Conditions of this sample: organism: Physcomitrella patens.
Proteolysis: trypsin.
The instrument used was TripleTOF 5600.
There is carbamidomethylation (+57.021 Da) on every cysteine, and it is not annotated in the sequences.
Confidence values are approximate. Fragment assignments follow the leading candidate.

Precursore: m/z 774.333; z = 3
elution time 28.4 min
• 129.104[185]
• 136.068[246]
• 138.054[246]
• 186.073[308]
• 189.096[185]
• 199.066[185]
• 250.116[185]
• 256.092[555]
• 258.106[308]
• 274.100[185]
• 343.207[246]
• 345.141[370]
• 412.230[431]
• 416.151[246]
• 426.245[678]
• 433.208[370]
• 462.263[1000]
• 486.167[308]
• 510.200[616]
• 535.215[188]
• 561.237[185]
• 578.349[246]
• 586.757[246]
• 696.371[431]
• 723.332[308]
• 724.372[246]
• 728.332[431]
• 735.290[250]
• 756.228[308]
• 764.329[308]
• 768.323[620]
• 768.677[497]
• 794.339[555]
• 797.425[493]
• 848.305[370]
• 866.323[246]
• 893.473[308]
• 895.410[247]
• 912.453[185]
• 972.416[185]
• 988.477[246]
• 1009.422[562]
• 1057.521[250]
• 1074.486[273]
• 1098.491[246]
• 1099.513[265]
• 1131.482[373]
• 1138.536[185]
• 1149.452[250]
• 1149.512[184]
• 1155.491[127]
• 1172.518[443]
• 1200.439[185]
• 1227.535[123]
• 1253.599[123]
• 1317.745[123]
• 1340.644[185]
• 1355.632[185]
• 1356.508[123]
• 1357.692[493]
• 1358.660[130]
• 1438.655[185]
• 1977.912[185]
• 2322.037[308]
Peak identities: 343.207 -> y3 +PAR, 510.200 -> y4 +S[+79.9663], 723.332 -> y6 +NV, 895.410 -> y8 +TA, 1172.518 -> y10 +YN, 586.757 -> y10²⁺, 728.332 -> y13²⁺ +PSV, 274.100 -> b3 +DTG, 345.141 -> b4 +A, 735.290 -> b8, 866.323 -> b9 +M, 1149.452 -> b12 +PSV, 412.230 -> y4-H3PO4, 696.371 -> y7-H3PO4, 797.425 -> y8-H3PO4, 1155.491 -> y10-NH3, 1357.692 -> y13-H3PO4, 1438.655 -> y13-NH3, 256.092 -> b3-H2O, 848.305 -> b9-H2O, 1131.482 -> b12-H2O, 768.323 -> prec-H2O³⁺
Call: DTGASSSEMPSVYNTANVS[+79.9663]PAR (0.90)
Elemental formula: C91H146N27O40PS
Calculated mass: 2319.9679 Da
Matched intensity: 41%
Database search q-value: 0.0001
Observed mass: 2319.977 Da
Order not shown by the fragments: D1-G3, S5-E8, P10-V12, Y13-N14, T15-A16, N17-V18, P20-R22